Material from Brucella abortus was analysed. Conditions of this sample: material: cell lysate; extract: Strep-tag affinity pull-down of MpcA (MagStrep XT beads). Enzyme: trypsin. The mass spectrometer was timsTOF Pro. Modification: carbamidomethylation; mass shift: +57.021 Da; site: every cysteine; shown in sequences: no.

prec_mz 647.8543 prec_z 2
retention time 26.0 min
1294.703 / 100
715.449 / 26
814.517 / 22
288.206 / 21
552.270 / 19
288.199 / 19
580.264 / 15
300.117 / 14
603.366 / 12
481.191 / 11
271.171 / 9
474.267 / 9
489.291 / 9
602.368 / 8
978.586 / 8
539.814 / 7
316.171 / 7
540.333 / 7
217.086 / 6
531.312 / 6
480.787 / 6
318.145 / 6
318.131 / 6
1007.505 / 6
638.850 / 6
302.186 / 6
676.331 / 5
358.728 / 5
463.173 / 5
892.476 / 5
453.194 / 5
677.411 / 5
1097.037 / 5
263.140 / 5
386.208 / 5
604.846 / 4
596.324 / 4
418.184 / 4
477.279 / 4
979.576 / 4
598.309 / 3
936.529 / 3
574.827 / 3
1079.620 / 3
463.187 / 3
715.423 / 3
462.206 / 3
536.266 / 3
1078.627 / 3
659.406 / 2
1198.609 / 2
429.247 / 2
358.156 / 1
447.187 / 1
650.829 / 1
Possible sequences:
1. SETYVLKADLR (prob. 99%)
Chemical formula: C57H95N15O19; Monoisotopic mass: 1293.6929 Da; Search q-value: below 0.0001; From protein: Large ribosomal subunit protein bL25 (rplY, Q57BY2); Position in protein: 2-12; Observed mass: 1293.694 Da; Order not fixed by the main ion series: S1-E2, L10-R11
Peak labels: 288.206 y2, 474.267 y4, 602.368 y5, 715.449 y6, 814.517 y7, 489.291 y8 2+, 1078.627 y9, 539.814 y9 2+, 217.086 b2, 318.131 b3, 481.191 b4, 580.264 b5, 892.476 b8, 1007.505 b9, 386.208 y3-NH3, 480.787 y8-NH3 2+, 531.312 y9-NH3 2+, 300.117 b3-H2O, 463.187 b4-H2O, 552.270 a5, 638.850 p-H2O 2+, 1294.703 p, 263.140 internal YV